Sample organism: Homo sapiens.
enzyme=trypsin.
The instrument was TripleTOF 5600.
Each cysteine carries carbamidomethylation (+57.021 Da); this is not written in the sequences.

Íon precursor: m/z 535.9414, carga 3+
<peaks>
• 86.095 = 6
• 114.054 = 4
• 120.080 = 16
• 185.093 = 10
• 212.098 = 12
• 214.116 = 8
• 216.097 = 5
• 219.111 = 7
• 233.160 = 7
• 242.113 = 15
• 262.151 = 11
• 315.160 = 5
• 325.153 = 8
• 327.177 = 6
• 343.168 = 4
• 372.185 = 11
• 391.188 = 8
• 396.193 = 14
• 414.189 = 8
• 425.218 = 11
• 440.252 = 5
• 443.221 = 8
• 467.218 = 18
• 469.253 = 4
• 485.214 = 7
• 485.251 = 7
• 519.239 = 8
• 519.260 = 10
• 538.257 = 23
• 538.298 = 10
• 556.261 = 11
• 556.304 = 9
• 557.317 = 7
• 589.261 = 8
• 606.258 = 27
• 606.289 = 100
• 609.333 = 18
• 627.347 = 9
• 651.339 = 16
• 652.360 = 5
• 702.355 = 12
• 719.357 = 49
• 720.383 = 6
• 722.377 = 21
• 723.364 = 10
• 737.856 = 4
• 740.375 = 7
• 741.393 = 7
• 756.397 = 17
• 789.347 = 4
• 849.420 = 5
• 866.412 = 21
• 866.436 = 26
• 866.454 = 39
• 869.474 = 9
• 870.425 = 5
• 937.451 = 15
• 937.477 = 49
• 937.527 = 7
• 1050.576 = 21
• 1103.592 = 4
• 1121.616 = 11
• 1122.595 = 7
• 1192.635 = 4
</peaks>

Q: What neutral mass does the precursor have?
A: Neutral mass = 3 × (m/z − 1.00728) = 1604.802 Da.

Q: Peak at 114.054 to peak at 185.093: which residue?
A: Subtraction gives 71.039, which matches the residue mass of alanine (A) (71.037).

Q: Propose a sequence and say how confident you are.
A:
  (+42.01)-AAGTAAALAFLSQESR | 0.99

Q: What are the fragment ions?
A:
| m/z | ion |
|---|---|
| 606.29 | y5 |
| 719.36 | y6 |
| 937.48 | y8 |
| 866.44 | y7 |
| 538.26 | b7-H2O |
| 722.38 | b9-H2O |
| 1050.58 | y9 |
| 467.22 | b6-H2O |
| 120.08 | Imm-F |
| 651.34 | b8-H2O |
| 242.11 | b3 |
| 396.19 | b5-H2O |
| 702.36 | y6-NH3 |
| 1121.62 | y10 |
| 262.15 | y2 |
| 519.26 | y4 |
| 185.09 | b2 |
| 325.15 | b4-H2O |
| 214.12 | a3 |
| 391.19 | y3 |
| 589.26 | y5-NH3 |
| 219.11 | internal AF |
| 86.10 | Imm-L/I |
| 216.10 | internal SQ |
| 849.42 | y7-NH3 |
| 343.17 | b4 |
| 1103.59 | y10-H2O |
| 114.05 | b1 |
| 1192.64 | y11 |

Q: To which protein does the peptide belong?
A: Nucleoplasmin-3 (NPM3, O75607), residues 2 to 17.